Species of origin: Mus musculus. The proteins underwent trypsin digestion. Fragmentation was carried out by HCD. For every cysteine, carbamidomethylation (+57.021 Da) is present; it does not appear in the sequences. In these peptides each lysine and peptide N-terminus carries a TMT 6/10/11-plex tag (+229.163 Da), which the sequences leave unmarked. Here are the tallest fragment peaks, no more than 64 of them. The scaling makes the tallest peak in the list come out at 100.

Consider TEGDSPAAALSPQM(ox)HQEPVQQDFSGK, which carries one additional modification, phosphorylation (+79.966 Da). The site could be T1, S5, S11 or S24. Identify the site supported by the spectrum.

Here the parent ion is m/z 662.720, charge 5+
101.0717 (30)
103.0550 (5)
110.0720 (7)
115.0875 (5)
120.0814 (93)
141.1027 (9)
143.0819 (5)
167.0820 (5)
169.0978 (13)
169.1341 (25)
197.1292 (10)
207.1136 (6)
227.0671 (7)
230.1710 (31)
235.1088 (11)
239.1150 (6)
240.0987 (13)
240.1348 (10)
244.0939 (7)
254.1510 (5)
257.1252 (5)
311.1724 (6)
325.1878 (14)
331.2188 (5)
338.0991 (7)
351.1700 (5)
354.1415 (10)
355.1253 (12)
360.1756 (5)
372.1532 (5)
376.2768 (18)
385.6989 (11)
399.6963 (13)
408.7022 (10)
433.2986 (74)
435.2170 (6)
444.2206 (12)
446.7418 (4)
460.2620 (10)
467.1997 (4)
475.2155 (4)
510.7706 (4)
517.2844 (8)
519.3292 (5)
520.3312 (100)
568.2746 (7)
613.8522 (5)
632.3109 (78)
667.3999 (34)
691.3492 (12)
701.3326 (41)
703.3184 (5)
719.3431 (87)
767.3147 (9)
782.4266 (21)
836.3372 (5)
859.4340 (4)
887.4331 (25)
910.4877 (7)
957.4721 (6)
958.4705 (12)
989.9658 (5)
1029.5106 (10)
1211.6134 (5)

Answer: S11 (TEGDSPAAALS(ph)PQM(ox)HQEPVQQDFSGK). S11 accounts for b5 at 719.3431, b7 at 887.4331 and b8 at 958.4705, which S5 cannot do. b4 at 632.3109, b5 at 719.3431 and b7 at 887.4331 can be matched with the modification on S11, but not with it on T1. Ion(s) y3 at 520.3312, y4 at 667.3999 and y5 at 782.4266: match for S11, no match for S24.

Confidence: confident
Peak identities: y1 +K at 376.2768; y2 +G at 433.2986; y3 +S at 520.3312; y4 +F at 667.3999; y5 +D at 782.4266; y6 +Q at 910.4877; b1 +T at 331.2188; b2 +E at 460.2620; b3 +G at 517.2844; b4 +D at 632.3109; b5 +S at 719.3431; b7 +PA at 887.4331; b8 +A at 958.4705; b9 +A at 1029.5106; y6-H2O^2 at 446.7418; y7-H2O^2 at 510.7706; b5-H2O at 701.3326; b11-H3PO4 at 1211.6134; a5 at 691.3492; a7 at 859.4340; internal AA-CO at 115.0875; internal PA-CO at 141.1027; internal AA at 143.0819; internal PA at 169.0978; internal PV-CO at 169.1341; internal PV at 197.1292; internal FS-CO at 207.1136; internal FS at 235.1088; internal PAA at 240.1348; internal QD at 244.0939; internal QQ at 257.1252; internal PAAA at 311.1724; internal PVQ at 325.1878; internal QQD at 372.1532; internal PVQQD at 568.2746; internal PQM(ox)HQE at 767.3147; Q immonium at 101.0717; H immonium at 110.0720; F immonium at 120.0814; cleaved tag at 230.1710